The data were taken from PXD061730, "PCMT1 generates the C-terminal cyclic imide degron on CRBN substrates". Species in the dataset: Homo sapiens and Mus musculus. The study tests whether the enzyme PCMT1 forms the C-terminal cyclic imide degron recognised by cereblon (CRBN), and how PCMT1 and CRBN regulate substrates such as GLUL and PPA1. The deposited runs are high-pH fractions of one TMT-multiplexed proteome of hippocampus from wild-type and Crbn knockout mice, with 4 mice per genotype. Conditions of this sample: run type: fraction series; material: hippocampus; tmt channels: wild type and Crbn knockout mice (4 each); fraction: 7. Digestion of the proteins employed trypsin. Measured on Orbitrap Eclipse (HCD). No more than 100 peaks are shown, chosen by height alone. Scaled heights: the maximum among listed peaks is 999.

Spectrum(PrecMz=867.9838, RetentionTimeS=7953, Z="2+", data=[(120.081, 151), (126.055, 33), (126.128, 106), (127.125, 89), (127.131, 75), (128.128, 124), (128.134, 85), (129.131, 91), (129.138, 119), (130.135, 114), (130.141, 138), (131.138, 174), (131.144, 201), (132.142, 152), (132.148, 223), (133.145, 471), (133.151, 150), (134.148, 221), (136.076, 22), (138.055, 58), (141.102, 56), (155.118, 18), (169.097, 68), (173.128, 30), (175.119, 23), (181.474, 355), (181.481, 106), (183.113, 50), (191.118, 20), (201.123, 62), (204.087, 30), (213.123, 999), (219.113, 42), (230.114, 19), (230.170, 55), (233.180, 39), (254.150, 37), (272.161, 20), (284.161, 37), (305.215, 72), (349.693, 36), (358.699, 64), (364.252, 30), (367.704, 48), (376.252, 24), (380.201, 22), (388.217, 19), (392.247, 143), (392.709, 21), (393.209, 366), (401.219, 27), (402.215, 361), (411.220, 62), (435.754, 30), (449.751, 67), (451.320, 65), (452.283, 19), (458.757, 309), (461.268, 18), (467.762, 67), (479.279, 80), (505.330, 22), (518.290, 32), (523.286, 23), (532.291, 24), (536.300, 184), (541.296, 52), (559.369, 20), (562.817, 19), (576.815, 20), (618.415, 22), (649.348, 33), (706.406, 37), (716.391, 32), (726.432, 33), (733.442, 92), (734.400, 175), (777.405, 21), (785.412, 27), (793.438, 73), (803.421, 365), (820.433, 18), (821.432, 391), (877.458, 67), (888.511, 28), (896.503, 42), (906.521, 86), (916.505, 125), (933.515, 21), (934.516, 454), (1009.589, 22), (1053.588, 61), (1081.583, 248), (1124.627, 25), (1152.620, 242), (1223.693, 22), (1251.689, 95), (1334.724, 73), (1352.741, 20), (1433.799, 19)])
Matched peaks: y2 +PP at 213.123, y3 +A at 284.161, b1 +(+304.21)-S at 392.247, b2 +S at 479.279, b3 +G at 536.300, b5 +PT at 734.400, b6 +S at 821.432, b7 +L at 934.516, b8 +F at 1081.583, b9 +A at 1152.620, b10 +V at 1251.689, b11 +T at 1352.741, b2-H2O at 461.268, b3-H2O at 518.290, b5-H2O at 716.391, b6-H2O at 803.421, b7-H2O at 916.505, b11-H2O at 1334.724, b12-H2O at 1433.799, a1 at 364.252, a5 at 706.406, a6 at 793.438, a7 at 906.521, a8 at 1053.588, a9 at 1124.627, a10 at 1223.693, int. AP-CO at 141.102, int. AP at 169.097, int. SL-CO at 173.128, int. SL-H2O at 183.113, int. FA-CO at 191.118, int. SL at 201.123, int. FA at 219.113, int. AVT-H2O at 254.150, int. AVT at 272.161, F immonium at 120.081, tag ion at 305.215, tag reporter at 126.128, tag reporter at 127.125, tag reporter at 127.131, tag reporter at 128.128, tag reporter at 128.134, tag reporter at 129.131, tag reporter at 129.138, tag reporter at 130.135, tag reporter at 130.141, tag reporter at 131.138, tag reporter at 131.144, tag reporter at 132.142, tag reporter at 132.148, tag reporter at 133.145, tag reporter at 133.151, tag reporter at 134.148
Best hit: (+304.21)-SSGPTSLFAVTVAPP (99%)
Mods: a TMTpro tag on the N-terminus; Chemical formula: C73[13C]7H128N16[15N]2O24; Mass error: +0.3 ppm; Explained intensity: 71%; Backbone bonds with an ion: 12 of 14; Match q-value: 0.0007; Order not fixed by the main ion series: P4-T5